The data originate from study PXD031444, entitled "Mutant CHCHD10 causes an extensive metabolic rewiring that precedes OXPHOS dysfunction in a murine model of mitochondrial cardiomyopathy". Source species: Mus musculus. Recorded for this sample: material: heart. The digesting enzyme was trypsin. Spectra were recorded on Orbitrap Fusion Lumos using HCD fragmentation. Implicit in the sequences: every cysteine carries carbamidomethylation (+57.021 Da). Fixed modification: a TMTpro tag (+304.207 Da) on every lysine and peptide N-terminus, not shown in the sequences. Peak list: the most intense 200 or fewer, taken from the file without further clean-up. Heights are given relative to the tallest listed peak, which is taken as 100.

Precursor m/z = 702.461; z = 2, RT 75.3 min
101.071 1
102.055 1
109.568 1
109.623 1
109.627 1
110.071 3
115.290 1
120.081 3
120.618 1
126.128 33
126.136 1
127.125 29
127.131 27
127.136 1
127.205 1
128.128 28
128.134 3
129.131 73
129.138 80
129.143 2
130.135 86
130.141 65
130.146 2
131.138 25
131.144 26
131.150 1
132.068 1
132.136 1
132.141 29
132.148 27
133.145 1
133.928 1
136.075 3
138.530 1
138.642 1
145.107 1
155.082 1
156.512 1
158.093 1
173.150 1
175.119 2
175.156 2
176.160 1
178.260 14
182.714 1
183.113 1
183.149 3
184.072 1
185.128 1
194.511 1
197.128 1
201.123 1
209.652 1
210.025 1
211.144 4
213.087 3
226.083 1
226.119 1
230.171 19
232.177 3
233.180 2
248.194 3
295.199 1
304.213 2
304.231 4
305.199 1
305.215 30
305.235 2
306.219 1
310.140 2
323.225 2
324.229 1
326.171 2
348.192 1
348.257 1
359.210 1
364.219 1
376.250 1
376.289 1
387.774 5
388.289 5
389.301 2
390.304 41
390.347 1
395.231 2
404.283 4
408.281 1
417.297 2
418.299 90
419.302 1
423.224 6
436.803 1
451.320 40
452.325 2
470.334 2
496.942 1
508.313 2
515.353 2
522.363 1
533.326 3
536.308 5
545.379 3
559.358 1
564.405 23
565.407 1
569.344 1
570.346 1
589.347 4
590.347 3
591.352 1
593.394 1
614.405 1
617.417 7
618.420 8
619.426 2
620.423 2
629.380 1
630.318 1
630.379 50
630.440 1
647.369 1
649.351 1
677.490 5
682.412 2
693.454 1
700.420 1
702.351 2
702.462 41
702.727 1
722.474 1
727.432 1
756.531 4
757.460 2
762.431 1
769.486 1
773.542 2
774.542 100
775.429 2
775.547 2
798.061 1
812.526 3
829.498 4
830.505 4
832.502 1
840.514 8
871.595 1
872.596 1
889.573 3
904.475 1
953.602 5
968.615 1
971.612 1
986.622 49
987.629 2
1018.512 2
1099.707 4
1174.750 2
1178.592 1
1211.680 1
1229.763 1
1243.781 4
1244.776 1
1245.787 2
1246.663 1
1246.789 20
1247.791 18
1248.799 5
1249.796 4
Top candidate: LPDPLLK (confidence 99%)
Modifications: only the fixed ones
Molecular formula: C54[13C]14H116N10[15N]4O16
Theoretical neutral mass: 1402.9045 Da
Bonds covered: 6 of 6
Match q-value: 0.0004
Protein match: Lysosomal acid lipase/cholesteryl ester hydrolase (Lipa, Q9Z0M5)
Protein positions: 217-223
Protein's organism: Mus musculus
Neutral mass: 1402.907 Da
Residues whose order the peaks leave open: none
Annotation: 126.128 [tag reporter], 126.136 [tag reporter], 127.125 [tag reporter], 127.131 [tag reporter], 127.136 [tag reporter], 128.128 [tag reporter], 128.134 [tag reporter], 129.131 [tag reporter], 129.138 [tag reporter], 129.143 [tag reporter], 130.135 [tag reporter], 130.141 [tag reporter], 130.146 [tag reporter], 131.138 [tag reporter], 131.144 [tag reporter], 131.150 [tag reporter], 132.136 [tag reporter], 132.141 [tag reporter], 132.148 [tag reporter], 133.145 [tag reporter], 183.149 [PL-CO internal], 211.144 [PL internal], 213.087 [PD internal], 305.215 [cleaved tag], 306.219 [cleaved tag 13C], 310.140 [PDP internal], 324.229 [PLL internal], 326.171 [DPL internal], 387.774 [y4^2+], 390.304 [a1], 418.299 [b1], 419.302 [b1 13C], 423.224 [PDPL internal], 451.320 [y1], 452.325 [y1 13C], 515.353 [b2], 536.308 [PDPLL internal], 564.405 [y2], 565.407 [y2 13C], 630.379 [b3], 677.490 [y3], 693.454 [p-H2O^2+], 702.462 [p^2+], 727.432 [b4], 756.531 [y4-H2O], 774.542 [y4], 775.547 [y4 13C], 812.526 [a5], 840.514 [b5], 889.573 [y5], 953.602 [b6], 968.615 [y6-H2O], 986.622 [y6], 987.629 [y6 13C]